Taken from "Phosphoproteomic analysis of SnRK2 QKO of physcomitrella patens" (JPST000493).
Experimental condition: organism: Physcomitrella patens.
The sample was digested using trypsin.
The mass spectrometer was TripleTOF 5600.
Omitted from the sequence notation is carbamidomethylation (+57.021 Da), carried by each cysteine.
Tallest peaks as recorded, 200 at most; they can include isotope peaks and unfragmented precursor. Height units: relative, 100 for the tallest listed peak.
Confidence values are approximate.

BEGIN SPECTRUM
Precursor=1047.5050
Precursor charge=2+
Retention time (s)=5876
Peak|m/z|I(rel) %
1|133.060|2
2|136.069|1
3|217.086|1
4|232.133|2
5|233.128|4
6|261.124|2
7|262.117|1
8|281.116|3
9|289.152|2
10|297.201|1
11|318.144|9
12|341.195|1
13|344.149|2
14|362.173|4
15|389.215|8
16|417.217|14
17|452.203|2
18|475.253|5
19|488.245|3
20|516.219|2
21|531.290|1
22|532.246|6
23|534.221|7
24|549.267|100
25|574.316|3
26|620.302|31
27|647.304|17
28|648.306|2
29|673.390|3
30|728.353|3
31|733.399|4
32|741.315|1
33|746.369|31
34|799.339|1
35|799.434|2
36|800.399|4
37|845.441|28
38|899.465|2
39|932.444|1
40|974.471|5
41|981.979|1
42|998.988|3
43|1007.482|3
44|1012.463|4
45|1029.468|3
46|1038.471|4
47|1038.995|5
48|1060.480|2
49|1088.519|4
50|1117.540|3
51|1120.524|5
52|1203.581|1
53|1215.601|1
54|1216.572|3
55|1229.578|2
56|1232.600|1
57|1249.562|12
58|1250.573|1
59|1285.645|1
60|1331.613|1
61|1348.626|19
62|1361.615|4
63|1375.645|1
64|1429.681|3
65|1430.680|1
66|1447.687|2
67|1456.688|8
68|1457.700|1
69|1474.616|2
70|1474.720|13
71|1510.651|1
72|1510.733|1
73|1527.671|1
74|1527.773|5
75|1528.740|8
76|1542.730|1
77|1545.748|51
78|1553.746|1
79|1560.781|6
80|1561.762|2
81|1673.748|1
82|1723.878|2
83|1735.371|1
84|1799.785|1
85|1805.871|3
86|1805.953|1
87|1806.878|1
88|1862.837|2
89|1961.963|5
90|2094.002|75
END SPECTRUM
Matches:
  GDPTYLVVENDGTLAPYGVN | 99%
Modified residues: none
Calculated mass: 2092.9953 Da
Error: +0.1 ppm
Share of listed intensity explained: 84%
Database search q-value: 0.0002
Stretches of unproven order: G1-T4, D11-T13, P16-Y17
Ion assignments: y1 = 133.060, y2 = 232.133, y3 = 289.152, y5 = 549.267, y6 = 620.302, y7 = 733.399, y11 = 1120.524, y12 = 1249.562, y13 = 1348.626, y14 = 1447.687, y15 = 1560.781, y16 = 1723.878, b5 = 534.221, b6 = 647.304, b7 = 746.369, b8 = 845.441, b9 = 974.471, b10 = 1088.519, b13 = 1361.615, b14 = 1474.720, b15 = 1545.748, b17 = 1805.871, b19 = 1961.963, y5-NH3 = 532.246, y13-NH3 = 1331.613, y14-H2O = 1429.681, b7-H2O = 728.353, b14-H2O = 1456.688, b15-NH3 = 1528.740, parent-NH3++ = 1038.995, parent = 2094.002, int. PY-CO = 233.128, int. PY = 261.124, int. PYG = 318.144, int. PTY = 362.173, int. PYGV = 417.217, int. PTYL = 475.253, int. PTYLVV = 673.390, b6 iso1 = 648.306, y12 iso1 = 1250.573, y14-H2O iso1 = 1430.680, b14-H2O iso1 = 1457.700, b17 iso1 = 1806.878